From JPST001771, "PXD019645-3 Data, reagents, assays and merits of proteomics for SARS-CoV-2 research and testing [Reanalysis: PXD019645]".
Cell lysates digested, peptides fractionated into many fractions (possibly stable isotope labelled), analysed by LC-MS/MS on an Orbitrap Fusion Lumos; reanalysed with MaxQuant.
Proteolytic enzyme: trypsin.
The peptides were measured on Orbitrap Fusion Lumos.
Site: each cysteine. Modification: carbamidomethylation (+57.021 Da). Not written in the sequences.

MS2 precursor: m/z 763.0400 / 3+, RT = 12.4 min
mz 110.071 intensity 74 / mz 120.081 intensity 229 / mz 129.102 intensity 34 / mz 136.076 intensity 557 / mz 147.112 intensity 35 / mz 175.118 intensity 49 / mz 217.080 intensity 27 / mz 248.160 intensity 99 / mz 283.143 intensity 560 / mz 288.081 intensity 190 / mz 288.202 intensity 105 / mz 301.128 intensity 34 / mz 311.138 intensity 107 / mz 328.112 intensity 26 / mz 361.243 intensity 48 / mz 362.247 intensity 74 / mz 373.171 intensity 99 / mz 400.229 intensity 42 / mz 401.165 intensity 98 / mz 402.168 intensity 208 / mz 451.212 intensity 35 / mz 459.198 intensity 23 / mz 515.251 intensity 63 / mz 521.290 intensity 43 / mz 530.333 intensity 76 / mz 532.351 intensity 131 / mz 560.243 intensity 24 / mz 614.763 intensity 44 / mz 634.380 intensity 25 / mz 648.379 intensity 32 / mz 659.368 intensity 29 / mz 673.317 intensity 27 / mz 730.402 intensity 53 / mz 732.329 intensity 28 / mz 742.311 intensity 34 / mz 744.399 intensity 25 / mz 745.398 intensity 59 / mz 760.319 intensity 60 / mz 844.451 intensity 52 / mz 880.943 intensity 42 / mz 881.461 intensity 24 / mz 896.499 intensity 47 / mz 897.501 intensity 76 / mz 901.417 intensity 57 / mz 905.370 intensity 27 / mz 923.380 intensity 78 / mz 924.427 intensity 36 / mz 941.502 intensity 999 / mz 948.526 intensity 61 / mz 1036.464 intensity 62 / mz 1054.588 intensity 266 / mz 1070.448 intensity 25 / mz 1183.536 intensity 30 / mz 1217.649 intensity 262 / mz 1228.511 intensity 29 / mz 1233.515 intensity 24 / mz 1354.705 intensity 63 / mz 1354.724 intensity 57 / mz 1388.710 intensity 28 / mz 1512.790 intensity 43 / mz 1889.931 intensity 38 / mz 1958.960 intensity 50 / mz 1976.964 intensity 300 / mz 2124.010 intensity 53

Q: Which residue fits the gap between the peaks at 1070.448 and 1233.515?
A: Peak-to-peak difference 163.067; matches tyrosine (Y), residue mass 163.063.

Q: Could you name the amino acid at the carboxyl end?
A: Arginine, symbol R.

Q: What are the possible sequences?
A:
1. YFSEFTGTHYIPNAELEIR | 0.99

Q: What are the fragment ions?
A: 110.071 immonium H; 120.081 immonium F; 136.076 immonium Y; 175.118 y1; 217.080 SE internal; 283.143 a2; 288.202 y2; 301.128 HY internal; 311.138 b2; 459.198 GTHY internal; 530.333 y4; 659.368 y5; 730.402 y6; 844.451 y7; 880.943 y15²⁺; 941.502 y8; 1054.588 y9; 1070.448 b9; 1217.649 y10; 1233.515 b10; 1354.705 y11; 1512.790 y13; 1889.931 y16; 1958.960 y17-H2O; 1976.964 y17; 2124.010 y18

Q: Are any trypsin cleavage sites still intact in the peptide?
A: No site was missed.